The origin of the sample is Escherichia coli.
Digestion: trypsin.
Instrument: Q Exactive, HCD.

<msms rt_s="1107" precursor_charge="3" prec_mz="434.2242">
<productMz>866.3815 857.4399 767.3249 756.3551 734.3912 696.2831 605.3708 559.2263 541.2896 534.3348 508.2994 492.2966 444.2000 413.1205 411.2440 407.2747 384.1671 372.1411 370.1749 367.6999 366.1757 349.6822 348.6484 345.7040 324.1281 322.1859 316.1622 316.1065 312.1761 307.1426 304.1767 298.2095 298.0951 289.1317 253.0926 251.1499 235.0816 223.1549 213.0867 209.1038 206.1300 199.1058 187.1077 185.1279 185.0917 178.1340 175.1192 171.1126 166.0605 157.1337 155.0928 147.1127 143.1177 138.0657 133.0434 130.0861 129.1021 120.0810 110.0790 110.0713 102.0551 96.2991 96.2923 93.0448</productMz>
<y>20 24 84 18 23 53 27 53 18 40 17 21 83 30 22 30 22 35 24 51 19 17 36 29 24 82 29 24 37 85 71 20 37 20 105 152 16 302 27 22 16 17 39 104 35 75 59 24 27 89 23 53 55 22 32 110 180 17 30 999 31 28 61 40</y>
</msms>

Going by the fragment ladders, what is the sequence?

The precursor at m/z 434.2242 with charge 3+ has a neutral mass of 1299.651 Da.

y ions: C-terminus first, starting mass water plus a proton (19.018):
y1 147.1127: +128.0949 = K
y2 307.1426: +160.0299 = C(+57.02)
y3 444.2000: +137.0574 = H
y4 559.2263: +115.0263 = D
y5 696.2831: +137.0568 = H
y6 767.3249: +71.0418 = A
y7 866.3815: +99.0566 = V
End of the y ladder to MH+: 434.28 = an open gap

b ladder, starting at 1.007 for a proton, read from the N-terminus:
b2 251.1499: +250.1426 = a gap that may be H + L/I (this step gives no order)
b3 322.1859: +71.0360 = A
b5 534.3348: +212.1489 = a gap that may be L/I + V (this step gives no order)
b6 605.3708: +71.0360 = A

Across the two ladders, b 322.1859 to the complement of y 866.3815: 113.10 = L/I

From these steps alone: <250.1426>ALVAHDHC[Carbamidomethyl]K. Leu and Ile weigh the same, so both are written L.

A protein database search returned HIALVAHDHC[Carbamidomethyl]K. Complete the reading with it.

250.1426 = HI (calculated 250.143)
Peptide mass: 1299.651 Da (calculated).

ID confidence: high, 99%
Annotated peaks: 110.0713: immonium H | 129.1021: y1-H2O | 130.0861: y1-NH3 | 133.0434: immonium C(cam) | 143.1177: int VA-CO | 147.1127: y1 | 157.1337: int IA-CO | 171.1126: int VA | 185.1279: int IA | 209.1038: int AH | 223.1549: a2 | 251.1499: b2 | 253.0926: int HD | 289.1317: y2-H2O | 298.0951: int HC[Carbamidomethyl] | 298.2095: int IAL | 304.1767: b3-H2O | 307.1426: y2 | 322.1859: b3 | 324.1281: int AHD | 348.6484: y5 2+ | 384.1671: y6 2+ | 413.1205: int DHC[Carbamidomethyl] | 444.2000: y3 | 534.3348: b5 | 559.2263: y4 | 605.3708: b6 | 696.2831: y5 | 767.3249: y6 | 866.3815: y7